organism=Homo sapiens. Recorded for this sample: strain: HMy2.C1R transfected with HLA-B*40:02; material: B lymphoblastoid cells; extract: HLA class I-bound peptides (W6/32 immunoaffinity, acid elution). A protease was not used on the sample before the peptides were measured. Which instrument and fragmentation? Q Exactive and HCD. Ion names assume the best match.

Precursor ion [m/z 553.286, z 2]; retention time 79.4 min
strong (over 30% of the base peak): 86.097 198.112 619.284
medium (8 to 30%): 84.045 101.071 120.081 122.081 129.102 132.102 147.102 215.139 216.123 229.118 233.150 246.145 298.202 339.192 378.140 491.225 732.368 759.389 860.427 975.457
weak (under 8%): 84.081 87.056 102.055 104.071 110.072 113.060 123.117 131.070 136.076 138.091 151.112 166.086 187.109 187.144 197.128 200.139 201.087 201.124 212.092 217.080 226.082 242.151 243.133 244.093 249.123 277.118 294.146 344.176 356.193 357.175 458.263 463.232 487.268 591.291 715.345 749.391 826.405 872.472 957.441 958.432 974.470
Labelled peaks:
- y1 +L, 132.102
- y2 +N, 246.145
- b3 +[Gln->pyro-Glu]-QEH, 378.140
- b4 +L, 491.225
- b5 +Q, 619.284
- b6 +L, 732.368
- b7 +Q, 860.427
- b8 +N, 974.470
- y2-NH3, 229.118
- y3-H2O, 356.193
- y3-NH3, 357.175
- b6-NH3, 715.345
- b8-NH3, 957.441
- a1, 84.045
- a4, 463.232
- a5, 591.291
- internal-LQ, 242.151
- immonium L/I, 86.097
- immonium N, 87.056
- immonium Q, 101.071
- immonium E, 102.055
- immonium H, 110.072
Proposed sequence: [Gln->pyro-Glu]-QEHLQLQNL
Conf.: very strong
Modifications: cyclisation to pyroglutamate on the N-terminus
Formula: C48H76N14O16
Protein's organism: Homo sapiens
Stretches of unproven order: Q1-H3